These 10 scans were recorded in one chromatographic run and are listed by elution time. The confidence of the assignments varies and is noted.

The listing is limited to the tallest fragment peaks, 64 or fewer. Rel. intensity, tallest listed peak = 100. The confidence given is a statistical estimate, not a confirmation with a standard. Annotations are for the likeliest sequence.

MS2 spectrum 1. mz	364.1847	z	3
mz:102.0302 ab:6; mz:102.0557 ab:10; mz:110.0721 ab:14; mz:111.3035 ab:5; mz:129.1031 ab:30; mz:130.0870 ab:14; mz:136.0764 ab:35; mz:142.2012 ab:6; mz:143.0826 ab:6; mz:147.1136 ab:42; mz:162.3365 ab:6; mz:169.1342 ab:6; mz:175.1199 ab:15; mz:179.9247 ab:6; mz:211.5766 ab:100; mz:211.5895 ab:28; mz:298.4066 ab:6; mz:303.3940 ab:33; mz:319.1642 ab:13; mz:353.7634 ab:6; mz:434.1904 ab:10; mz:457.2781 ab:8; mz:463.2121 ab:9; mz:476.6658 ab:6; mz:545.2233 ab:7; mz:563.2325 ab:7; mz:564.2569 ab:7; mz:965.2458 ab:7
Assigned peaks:
imm(E)	102.0557
y1-H2O	129.1031
y1-NH3	130.0870
y1	147.1136
y3	319.1642
y4	434.1904
b5	457.2781
y5-H2O	545.2233
y5	563.2325
Possible peptides:
* KSAVAAEDGDK (0.95)

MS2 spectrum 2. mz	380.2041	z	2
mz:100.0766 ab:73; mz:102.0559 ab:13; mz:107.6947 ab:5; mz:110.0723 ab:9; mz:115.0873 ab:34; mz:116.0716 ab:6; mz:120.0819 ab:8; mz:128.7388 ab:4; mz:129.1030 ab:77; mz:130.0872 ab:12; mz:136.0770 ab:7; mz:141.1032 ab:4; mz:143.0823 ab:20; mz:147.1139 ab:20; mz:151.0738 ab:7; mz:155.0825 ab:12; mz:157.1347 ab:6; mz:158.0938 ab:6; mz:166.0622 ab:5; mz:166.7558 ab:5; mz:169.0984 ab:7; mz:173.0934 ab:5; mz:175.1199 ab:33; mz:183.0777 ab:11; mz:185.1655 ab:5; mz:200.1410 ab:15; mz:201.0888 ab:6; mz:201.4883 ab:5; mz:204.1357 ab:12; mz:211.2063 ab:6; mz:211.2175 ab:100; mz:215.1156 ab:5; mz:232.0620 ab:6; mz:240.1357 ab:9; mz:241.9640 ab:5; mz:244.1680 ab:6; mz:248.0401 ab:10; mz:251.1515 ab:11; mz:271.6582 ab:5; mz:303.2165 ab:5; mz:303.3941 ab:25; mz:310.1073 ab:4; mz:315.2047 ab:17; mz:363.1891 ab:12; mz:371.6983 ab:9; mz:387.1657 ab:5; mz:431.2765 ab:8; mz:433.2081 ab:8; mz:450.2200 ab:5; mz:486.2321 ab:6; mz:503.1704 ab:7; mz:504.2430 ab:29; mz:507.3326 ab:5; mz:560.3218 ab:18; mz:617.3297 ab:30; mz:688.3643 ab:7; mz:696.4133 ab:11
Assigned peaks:
a2	115.0873
y1-H2O	129.1030
y1-NH3	130.0872
b2	143.0823
y1	147.1139
y2	204.1357
y4	433.2081
y5-H2O	486.2321
y5	504.2430
y6	617.3297
y7	688.3643
Possible peptides:
* AALANDGK (0.95)

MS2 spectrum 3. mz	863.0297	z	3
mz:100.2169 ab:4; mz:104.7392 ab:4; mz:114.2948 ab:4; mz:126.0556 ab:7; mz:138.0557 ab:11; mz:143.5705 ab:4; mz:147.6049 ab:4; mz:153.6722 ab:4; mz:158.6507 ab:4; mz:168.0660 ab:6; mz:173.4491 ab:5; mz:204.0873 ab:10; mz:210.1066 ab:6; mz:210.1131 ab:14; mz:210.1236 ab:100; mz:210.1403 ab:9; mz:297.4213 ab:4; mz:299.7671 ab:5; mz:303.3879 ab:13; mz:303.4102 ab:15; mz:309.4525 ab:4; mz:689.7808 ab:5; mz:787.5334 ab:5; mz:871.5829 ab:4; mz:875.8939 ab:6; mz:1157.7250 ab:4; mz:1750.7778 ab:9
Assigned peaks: no ion series assigned
Possible peptides: no reliable match

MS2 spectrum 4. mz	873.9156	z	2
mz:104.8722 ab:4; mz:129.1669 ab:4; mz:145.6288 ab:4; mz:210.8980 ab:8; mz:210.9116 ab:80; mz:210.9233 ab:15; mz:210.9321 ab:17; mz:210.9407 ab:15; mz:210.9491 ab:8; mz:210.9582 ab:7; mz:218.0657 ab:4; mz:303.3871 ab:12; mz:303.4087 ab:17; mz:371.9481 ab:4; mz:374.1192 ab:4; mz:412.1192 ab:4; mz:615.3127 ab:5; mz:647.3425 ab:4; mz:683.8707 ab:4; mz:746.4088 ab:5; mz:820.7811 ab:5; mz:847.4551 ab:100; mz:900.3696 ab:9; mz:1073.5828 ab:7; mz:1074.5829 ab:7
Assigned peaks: no ion series assigned
Possible peptides: no confident match

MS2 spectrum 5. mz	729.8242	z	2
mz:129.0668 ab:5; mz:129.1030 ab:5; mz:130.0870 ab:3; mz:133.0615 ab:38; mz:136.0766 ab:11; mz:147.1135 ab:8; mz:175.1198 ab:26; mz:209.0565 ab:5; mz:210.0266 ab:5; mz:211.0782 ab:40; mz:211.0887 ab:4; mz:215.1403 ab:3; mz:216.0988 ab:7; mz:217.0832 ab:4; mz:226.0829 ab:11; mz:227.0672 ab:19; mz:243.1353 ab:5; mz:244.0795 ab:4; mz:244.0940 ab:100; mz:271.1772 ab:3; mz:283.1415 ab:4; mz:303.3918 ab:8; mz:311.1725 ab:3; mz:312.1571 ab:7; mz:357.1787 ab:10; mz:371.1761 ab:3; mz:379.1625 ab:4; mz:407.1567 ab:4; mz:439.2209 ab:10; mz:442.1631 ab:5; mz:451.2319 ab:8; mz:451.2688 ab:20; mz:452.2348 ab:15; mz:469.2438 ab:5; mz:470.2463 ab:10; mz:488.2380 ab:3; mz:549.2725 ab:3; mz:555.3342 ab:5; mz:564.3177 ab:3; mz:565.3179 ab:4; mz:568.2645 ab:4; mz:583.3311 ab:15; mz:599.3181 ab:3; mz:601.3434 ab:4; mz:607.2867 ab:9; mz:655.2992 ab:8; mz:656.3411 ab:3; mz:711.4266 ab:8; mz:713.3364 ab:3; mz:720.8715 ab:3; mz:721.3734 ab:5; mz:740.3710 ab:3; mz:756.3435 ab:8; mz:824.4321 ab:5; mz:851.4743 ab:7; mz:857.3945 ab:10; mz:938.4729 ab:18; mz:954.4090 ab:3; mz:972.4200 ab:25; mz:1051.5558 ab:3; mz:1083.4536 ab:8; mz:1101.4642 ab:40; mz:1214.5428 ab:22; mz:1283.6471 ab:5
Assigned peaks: no ion series assigned
Possible peptides: no confident match

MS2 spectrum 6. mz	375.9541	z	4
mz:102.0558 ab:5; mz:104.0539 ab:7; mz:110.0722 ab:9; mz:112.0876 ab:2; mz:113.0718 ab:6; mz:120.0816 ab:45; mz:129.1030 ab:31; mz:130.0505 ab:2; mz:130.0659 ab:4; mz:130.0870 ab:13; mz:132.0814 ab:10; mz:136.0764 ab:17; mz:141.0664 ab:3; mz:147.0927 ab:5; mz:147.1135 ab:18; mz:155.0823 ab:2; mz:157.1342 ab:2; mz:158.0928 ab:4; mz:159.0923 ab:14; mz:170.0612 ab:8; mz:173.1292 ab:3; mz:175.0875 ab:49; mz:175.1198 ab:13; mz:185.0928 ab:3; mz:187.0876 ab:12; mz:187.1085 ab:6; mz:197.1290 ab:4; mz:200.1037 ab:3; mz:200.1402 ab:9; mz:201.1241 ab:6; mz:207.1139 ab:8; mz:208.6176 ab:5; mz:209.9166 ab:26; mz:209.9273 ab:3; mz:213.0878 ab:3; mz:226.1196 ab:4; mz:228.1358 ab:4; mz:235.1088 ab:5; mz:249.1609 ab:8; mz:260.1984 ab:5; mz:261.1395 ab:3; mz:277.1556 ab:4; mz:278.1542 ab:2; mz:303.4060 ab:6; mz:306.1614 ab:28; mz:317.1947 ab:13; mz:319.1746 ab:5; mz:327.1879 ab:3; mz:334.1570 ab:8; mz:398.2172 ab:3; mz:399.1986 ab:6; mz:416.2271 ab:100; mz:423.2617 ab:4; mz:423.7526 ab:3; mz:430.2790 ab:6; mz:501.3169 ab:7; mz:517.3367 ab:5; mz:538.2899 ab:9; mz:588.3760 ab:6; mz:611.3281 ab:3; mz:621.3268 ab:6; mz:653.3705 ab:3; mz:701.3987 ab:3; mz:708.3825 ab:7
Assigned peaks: no ion series assigned
Possible peptides: no confident match

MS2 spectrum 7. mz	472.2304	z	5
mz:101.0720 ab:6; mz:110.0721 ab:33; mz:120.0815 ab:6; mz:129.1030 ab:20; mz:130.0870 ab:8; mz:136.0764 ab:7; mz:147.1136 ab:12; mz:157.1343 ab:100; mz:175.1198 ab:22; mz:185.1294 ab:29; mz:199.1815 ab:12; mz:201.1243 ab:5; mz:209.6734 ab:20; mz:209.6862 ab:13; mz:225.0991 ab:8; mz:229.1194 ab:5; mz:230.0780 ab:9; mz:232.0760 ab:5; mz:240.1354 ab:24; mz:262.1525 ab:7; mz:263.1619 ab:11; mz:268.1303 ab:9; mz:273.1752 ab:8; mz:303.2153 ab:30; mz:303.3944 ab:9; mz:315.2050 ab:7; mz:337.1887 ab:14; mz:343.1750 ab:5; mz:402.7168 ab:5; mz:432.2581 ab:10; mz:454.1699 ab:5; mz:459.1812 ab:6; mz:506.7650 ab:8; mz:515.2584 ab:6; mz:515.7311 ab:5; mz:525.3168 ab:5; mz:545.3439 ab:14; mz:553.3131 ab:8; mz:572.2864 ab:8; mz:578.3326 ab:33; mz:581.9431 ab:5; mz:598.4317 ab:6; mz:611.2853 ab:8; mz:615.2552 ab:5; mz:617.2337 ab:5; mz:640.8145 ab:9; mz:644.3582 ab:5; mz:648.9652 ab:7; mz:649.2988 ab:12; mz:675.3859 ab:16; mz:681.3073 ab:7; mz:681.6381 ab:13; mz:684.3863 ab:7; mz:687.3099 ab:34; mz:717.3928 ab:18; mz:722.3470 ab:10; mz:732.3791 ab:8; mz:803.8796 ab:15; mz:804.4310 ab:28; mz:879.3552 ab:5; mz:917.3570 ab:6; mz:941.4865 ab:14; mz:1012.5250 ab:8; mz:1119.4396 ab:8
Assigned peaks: no ion series assigned
Possible peptides: no peptide assigned

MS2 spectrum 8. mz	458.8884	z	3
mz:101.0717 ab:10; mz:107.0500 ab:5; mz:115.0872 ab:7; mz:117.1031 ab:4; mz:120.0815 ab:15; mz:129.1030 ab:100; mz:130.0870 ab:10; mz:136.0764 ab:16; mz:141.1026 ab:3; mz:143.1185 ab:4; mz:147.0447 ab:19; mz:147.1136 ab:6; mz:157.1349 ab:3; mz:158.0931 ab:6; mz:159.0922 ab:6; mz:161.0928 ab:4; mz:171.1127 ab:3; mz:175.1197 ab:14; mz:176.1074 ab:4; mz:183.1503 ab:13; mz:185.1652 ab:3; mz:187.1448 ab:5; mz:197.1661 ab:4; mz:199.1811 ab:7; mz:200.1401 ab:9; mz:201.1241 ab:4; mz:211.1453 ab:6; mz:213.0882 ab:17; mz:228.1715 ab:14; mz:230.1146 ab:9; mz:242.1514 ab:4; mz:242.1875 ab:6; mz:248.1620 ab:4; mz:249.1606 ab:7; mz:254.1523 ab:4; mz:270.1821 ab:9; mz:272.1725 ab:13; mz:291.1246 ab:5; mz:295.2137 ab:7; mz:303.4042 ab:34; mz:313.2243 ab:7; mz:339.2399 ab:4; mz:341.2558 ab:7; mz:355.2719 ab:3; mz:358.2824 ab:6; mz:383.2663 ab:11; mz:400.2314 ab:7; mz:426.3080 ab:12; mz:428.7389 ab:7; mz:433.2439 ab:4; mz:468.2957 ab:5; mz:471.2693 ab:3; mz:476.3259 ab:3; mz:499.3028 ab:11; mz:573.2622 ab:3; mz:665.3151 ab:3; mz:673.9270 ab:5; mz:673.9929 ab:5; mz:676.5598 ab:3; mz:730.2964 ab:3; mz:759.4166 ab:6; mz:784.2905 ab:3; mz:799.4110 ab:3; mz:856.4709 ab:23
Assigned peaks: no ion series assigned
Possible peptides: no reliable match

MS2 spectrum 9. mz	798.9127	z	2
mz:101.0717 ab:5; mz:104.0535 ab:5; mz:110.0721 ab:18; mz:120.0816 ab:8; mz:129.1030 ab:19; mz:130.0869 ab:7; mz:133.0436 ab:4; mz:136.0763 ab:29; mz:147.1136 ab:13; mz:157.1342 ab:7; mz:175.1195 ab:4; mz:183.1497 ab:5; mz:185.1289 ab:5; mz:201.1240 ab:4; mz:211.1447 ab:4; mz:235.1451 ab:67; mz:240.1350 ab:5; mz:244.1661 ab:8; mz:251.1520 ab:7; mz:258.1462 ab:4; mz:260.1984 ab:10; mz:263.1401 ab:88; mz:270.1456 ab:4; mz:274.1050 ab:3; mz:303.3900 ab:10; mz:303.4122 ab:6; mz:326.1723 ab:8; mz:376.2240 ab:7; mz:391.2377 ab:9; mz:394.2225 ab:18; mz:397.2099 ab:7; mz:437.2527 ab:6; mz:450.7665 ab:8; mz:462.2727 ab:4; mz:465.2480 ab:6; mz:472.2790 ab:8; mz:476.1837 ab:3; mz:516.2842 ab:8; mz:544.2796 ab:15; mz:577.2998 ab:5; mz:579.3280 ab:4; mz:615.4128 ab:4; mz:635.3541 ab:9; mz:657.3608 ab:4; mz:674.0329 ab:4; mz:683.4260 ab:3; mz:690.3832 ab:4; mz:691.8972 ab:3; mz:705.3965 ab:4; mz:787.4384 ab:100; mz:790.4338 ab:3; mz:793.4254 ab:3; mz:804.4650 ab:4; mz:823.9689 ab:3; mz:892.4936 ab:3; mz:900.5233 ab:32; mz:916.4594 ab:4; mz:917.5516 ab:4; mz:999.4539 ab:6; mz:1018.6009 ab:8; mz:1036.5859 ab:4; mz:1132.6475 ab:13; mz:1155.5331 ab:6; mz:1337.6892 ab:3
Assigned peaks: no ion series assigned
Possible peptides: unidentified

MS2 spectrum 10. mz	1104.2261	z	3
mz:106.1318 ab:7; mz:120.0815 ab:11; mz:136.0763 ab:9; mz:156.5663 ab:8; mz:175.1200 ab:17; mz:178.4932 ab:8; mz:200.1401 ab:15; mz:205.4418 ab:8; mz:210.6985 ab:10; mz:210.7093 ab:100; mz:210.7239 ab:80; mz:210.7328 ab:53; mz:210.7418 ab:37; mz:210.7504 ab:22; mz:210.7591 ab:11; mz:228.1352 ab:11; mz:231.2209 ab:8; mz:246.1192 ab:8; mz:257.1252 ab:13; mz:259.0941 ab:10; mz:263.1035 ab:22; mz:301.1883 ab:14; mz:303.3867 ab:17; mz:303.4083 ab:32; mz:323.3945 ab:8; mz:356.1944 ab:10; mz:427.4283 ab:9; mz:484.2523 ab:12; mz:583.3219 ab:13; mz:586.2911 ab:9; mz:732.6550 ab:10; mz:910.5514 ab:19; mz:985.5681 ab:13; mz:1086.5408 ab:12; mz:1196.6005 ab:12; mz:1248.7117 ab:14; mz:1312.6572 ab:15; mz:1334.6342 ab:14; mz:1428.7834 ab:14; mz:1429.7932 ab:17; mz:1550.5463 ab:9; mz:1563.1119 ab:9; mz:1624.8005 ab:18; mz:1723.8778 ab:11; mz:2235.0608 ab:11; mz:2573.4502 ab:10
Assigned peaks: no ion series assigned
Possible peptides: no reliable match

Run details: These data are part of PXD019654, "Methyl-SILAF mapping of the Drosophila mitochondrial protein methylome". The sample material stems from Drosophila melanogaster. The enzyme used for digestion was trypsin. Fragmentation was done with HCD.